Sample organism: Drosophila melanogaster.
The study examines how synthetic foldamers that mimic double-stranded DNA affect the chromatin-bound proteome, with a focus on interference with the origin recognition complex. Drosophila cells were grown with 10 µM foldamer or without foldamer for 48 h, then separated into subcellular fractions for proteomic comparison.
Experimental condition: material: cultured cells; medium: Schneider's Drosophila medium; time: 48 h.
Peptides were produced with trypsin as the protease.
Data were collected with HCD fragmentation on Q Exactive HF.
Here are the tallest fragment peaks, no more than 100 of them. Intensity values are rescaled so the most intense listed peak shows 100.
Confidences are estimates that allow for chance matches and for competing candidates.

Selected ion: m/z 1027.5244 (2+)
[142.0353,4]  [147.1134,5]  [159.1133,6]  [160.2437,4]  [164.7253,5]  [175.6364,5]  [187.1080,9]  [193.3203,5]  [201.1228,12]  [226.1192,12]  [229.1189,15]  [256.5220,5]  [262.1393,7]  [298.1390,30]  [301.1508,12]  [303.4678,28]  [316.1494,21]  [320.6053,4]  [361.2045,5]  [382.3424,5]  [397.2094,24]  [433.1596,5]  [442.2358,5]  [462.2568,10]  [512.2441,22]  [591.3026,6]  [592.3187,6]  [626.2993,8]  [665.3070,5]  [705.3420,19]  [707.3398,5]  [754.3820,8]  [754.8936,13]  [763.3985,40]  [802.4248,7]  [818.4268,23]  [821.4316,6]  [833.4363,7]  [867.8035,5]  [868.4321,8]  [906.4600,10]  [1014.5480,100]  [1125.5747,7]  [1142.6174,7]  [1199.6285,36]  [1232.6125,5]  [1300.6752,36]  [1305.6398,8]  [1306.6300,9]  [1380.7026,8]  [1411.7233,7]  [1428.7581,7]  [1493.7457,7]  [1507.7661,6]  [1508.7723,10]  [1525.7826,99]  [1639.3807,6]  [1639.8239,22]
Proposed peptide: DLSVNPQTGQPVINETVDK
P(correct): 0.99
Next best: nothing close
Formula: C87H144N24O33
Explained intensity: 77%
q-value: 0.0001
Protein's organism: Drosophila melanogaster
Matched peaks: 147.1134 is y(1)+, 159.1133 is int. SV-CO, 187.1080 is int. SV, 201.1228 is a(2)+, 226.1192 is int. PQ, 229.1189 is b(2)+, 262.1393 is y(2)+, 298.1390 is b(3)-H2O+, 301.1508 is int. SVN, 316.1494 is b(3)+, 361.2045 is y(3)+, 397.2094 is b(4)-H2O+, 462.2568 is y(4)+, 512.2441 is b(5)-NH3+, 591.3026 is y(5)+, 705.3420 is y(6)+, 754.3820 is b(7)+, 754.8936 is y(14)-NH3++, 763.3985 is y(14)++, 818.4268 is y(7)+, 1014.5480 is y(9)+, 1125.5747 is y(10)-NH3+, 1142.6174 is y(10)+, 1199.6285 is y(11)+, 1300.6752 is y(12)+, 1411.7233 is y(13)-NH3+, 1428.7581 is y(13)+, 1507.7661 is y(14)-H2O+, 1508.7723 is y(14)-NH3+, 1525.7826 is y(14)+, 1639.8239 is y(15)+